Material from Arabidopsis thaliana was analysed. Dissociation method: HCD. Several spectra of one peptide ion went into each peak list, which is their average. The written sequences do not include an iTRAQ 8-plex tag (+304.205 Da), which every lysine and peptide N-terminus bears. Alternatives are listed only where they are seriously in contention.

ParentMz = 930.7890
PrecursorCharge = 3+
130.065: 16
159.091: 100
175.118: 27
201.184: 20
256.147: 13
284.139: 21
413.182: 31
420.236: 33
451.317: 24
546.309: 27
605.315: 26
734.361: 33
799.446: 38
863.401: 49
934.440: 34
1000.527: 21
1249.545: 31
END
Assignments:
W immonium	159.091
y1	175.118
int. PW-CO	256.147
int. PW	284.139
int. PWE	413.182
b1	420.236
b3	605.315
b4	734.361
y6	799.446
b5	863.401
b6	934.440
y8	1000.527
b9	1249.545
Top hit: DGQEEAAEDWLELSNPWEIVR
Estimated confidence: very likely, 90%
Elemental formula: C116[13C]7H184N31[15N]O42; Bond coverage: 9 of 20; Protein: Alpha-glucan phosphorylase 1 (PHS1, Q9LIB2); Protein positions: 242-262